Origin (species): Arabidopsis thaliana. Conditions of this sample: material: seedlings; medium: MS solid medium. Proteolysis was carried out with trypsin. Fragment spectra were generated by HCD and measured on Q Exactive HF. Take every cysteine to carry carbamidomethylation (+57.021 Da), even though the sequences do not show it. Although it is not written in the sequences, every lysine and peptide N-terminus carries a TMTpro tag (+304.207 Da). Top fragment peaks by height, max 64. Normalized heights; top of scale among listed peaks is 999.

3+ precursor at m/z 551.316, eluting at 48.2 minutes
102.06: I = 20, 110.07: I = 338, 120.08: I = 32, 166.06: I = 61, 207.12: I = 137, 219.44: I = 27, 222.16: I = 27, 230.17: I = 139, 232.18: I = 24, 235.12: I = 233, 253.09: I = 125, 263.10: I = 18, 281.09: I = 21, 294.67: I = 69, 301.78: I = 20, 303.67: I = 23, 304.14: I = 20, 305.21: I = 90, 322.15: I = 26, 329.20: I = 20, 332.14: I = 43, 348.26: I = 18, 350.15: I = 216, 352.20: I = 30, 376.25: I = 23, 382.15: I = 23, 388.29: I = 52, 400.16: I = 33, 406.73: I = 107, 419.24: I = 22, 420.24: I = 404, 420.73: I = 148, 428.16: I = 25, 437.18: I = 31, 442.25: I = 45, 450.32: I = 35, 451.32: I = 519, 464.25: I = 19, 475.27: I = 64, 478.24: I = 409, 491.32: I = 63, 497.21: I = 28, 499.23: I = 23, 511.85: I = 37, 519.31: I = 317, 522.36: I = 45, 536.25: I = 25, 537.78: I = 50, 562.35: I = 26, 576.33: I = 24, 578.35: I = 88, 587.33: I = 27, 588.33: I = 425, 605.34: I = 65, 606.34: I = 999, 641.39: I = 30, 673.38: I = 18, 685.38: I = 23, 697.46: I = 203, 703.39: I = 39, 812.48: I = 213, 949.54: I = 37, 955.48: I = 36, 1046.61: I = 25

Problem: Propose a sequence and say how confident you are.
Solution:
- DVSPHDFVK [very high, 99%]

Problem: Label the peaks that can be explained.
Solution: Imm-H = 110.07, Imm-F = 120.08, PH-CO internal = 207.12, PH internal = 235.12, HD internal = 253.09, DF internal = 263.10, SPH-H2O internal = 304.14, whole tag = 305.21, SPH internal = 322.15, PHD internal = 350.15, HDF internal = 400.16, b1 = 420.24, b5^2 = 420.73, SPHD internal = 437.18, y1 = 451.32, y5^2 = 475.27, b6^2 = 478.24, a2 = 491.32, PHDF internal = 497.21, HDFV internal = 499.23, b2 = 519.31, a3 = 578.35, b3-H2O = 588.33, b3 = 606.34, b4-H2O = 685.38, y3 = 697.46, b4 = 703.39, y4 = 812.48, y5 = 949.54, b6 = 955.48

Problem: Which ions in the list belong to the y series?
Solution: y1, y3, y4 and y5.

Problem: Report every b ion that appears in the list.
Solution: b1, b2, b3, b4, b5 and b6.

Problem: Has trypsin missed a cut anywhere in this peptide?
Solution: No missed cleavages.

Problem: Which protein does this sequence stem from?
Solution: Small ribosomal subunit protein eS19z (RPS19A, Q9SGA6), residues 9 to 17 (not unique: other genes encoding it, 2).